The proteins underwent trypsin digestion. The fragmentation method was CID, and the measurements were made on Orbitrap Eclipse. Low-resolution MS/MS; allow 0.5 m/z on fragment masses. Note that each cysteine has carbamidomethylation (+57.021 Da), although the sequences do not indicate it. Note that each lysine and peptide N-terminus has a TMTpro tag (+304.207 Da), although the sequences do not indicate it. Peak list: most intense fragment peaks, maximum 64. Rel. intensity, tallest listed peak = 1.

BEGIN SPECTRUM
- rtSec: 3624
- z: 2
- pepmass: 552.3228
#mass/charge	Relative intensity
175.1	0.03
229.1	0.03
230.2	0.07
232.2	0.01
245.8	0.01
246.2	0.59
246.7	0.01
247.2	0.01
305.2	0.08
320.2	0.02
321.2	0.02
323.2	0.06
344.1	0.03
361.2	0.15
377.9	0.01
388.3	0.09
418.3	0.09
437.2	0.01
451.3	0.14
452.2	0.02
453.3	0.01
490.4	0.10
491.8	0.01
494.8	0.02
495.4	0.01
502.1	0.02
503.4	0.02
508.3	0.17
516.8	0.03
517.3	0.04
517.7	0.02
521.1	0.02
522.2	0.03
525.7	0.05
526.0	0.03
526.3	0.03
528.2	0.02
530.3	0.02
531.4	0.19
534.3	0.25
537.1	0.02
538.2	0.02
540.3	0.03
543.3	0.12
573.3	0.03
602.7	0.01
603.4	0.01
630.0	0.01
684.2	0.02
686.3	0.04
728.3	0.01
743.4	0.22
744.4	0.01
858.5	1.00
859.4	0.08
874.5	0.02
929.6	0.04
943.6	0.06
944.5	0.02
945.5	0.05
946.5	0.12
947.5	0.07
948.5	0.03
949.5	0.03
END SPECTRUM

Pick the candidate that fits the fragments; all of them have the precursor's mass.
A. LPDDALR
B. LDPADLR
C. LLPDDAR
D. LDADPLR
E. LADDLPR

C fits best. For the b and y ions, the match counts are 6 for A, 6 for B, 11 for C, 5 for D and 5 for E.

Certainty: firm
Fragment ions: y1 (175.1), y2-NH3 (229.1), y2 (246.2), y3 (361.2), b1 (418.3), a2 (503.4), b2 (531.4), prec-H2O++ (543.3), y5 (573.3), y6 (686.3), b4 (743.4), b4 isotope (744.4), b5 (858.5), b5 isotope (859.4), b6 (929.6)